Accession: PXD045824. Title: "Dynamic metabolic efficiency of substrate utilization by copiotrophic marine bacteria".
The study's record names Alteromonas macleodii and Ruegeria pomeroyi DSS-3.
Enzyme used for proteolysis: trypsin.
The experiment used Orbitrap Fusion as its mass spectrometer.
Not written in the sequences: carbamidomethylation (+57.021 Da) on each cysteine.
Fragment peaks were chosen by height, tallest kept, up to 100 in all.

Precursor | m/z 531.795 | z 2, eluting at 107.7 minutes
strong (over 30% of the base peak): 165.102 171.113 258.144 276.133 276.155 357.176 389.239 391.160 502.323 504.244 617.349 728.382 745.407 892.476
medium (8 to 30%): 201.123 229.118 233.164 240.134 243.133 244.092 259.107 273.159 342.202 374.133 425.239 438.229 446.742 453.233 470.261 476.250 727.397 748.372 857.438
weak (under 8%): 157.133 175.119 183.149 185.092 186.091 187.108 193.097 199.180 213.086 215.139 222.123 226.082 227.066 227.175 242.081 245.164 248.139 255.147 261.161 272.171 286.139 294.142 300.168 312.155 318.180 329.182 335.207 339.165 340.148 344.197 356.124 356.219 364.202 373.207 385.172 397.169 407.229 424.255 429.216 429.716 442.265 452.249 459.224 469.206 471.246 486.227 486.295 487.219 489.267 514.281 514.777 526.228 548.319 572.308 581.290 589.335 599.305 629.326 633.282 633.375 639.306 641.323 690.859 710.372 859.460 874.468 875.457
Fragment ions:
617.349,y_5
892.476,y_7
745.407,y_6
728.382,y_6-NH3
391.160,int. FQD
258.144,y_2-H2O
276.155,y_2
171.113,b_2
357.176,int. QDL
389.239,y_3
502.323,y_4
276.133,int. FQ
504.244,int. LFQD
244.092,int. QD
229.118,int. DL
342.202,int. DLI
727.397,y_6-H2O
243.133,int. IE
438.229,y_7-NH3++
446.742,y_7++
470.261,int. QDLI
233.164,int. LF-CO
201.123,int. DL-CO
318.180,b_3
471.246,int. DLIE
199.180,int. LI-CO
364.202,y_6-H2O++
227.175,int. LI
215.139,int. IE-CO
261.161,int. LF
356.219,int. LIE
248.139,int. FQ-CO
429.216,b_4-NH3
875.457,y_7-NH3
373.207,y_6++
300.168,b_3-H2O
874.468,y_7-H2O
Assignment: GLFQDLIEK
Posterior probability: 99%
Molecular formula: C49H79N11O15 | Taxon: Ruegeria pomeroyi | Residues whose order the peaks leave open: G1-L2, E8-K9